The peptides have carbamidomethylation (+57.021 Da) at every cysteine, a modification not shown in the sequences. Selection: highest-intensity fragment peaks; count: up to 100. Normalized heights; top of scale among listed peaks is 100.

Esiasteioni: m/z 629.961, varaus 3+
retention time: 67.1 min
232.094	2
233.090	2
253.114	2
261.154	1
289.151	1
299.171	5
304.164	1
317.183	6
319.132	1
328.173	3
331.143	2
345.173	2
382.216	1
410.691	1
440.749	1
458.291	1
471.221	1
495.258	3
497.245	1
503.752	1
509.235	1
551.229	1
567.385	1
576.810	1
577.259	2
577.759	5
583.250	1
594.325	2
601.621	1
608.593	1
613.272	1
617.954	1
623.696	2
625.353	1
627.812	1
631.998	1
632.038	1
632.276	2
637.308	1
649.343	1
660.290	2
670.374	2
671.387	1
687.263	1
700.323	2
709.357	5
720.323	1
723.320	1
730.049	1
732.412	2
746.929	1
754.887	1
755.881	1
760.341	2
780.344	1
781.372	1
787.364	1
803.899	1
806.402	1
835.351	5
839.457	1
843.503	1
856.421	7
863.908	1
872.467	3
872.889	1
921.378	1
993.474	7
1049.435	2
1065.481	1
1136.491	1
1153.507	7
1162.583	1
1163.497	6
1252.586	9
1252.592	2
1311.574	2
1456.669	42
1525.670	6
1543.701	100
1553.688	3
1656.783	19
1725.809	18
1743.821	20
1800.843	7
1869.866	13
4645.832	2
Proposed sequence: SGSISGFVCHFDVNFSK (prob. 0.99)
Modified residues: only the fixed ones; Elemental formula: C84H122N22O26S; Monoisotopic mass: 1886.8621 Da; Matched intensity: 69%; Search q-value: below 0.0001; Measured neutral mass: 1886.861 Da; Order taken from the database: N14-K17
Peak assignments:
495.258 y4
594.325 y5
709.357 y6
856.421 y7
993.474 y8
497.245 y8++
1153.507 y9
577.259 y9++
1252.586 y10
700.323 y11++
1456.669 y12
1543.701 y13
1656.783 y14
1743.821 y15
1800.843 y16
232.094 b3
345.173 b4
289.151 y5-NH3++
1136.491 y9-NH3
720.323 y12-NH3++
1725.809 y15-H2O
863.908 y15-NH3++
471.221 b6-H2O
317.183 a4
304.164 int GFV

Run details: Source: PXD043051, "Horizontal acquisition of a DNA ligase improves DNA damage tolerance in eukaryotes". The specimen is from Adineta vaga. The sample: material: whole animal soluble protein extract. Peptides were generated by digestion with trypsin. Instrument: timsTOF Pro.